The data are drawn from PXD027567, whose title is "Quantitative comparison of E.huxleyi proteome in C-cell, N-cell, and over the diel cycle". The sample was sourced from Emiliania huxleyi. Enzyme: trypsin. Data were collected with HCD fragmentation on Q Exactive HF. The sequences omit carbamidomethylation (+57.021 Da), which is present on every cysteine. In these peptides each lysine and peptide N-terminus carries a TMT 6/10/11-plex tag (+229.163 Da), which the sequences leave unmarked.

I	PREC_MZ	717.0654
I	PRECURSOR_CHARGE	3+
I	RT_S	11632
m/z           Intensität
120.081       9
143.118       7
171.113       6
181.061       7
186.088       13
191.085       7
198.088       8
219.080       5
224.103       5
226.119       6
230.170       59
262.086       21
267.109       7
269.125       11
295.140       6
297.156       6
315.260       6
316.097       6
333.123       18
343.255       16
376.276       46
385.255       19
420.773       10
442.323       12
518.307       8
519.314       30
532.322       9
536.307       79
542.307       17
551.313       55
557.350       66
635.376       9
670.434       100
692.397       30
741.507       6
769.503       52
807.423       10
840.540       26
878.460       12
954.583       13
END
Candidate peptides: {"LVDLVANM[+15.9949]AVADGVCK": 0.99}
Explained intensity: 74%
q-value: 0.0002
From protein: Glyceraldehyde 3-phosphate dehydrogenase NAD(P) binding domain-containing protein (EMIHUDRAFT_421124, R1F431)
Species: Emiliania huxleyi
Order not shown by the fragments: M8-V10
Identified fragments: 143.12 int(VA-CO) | 171.11 int(VA) | 186.09 int(AN) | 191.09 int(M[+15.9949]A-CO) | 219.08 int(M[+15.9949]A) | 230.17 intact tag | 262.09 int(NM[+15.9949]) | 315.26 a(1) | 333.12 int(ANM[+15.9949]) | 343.26 b(1) | 376.28 y(1) | 442.32 b(2) | 536.31 y(2) | 557.35 b(3) | 635.38 y(3) | 670.43 b(4) | 692.40 y(4) | 741.51 a(5) | 769.50 b(5) | 807.42 y(5) | 840.54 b(6) | 878.46 y(6) | 954.58 b(7)